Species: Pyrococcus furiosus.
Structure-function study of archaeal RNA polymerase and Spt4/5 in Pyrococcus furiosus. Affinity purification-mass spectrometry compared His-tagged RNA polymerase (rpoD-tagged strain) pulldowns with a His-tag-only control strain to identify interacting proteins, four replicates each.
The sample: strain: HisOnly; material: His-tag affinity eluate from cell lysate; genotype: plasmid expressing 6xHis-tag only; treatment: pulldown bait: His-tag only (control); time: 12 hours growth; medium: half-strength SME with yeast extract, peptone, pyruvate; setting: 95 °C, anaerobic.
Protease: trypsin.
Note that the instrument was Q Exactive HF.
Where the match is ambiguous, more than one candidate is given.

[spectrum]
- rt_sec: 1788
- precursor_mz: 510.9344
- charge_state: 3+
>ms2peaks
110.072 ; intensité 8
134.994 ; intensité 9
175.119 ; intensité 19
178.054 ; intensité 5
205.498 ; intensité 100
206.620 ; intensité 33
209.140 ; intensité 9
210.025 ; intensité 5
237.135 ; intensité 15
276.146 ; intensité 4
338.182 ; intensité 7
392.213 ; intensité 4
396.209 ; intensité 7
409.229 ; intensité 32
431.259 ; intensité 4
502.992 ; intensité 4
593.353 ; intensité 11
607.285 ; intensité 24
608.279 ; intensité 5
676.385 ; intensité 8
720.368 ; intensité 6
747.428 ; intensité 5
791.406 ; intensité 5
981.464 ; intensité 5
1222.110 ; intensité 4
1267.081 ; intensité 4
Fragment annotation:
mz,ion
175.119,y1 +R
409.229,y3 +PH
593.353,y5 +AL
237.135,b2 +HV
338.182,b3 +T
607.285,b6 +PGD
720.368,b7 +I
791.406,b8 +A
396.209,b8++
676.385,y6-CH4SO
747.428,y7-CH4SO
209.140,a2
110.072,H immonium
Suggested sequence: HVTPGDIAM(ox)ALPHR (99%)
Mods: oxidation on M9
Share of listed intensity explained: 46%
Source protein: Oxidoreductase (PF0276, Q8U421)
Position in protein: 363-376
Species: Pyrococcus furiosus
Stretches of unproven order: H1-V2, P4-D6, A10-L11, P12-H13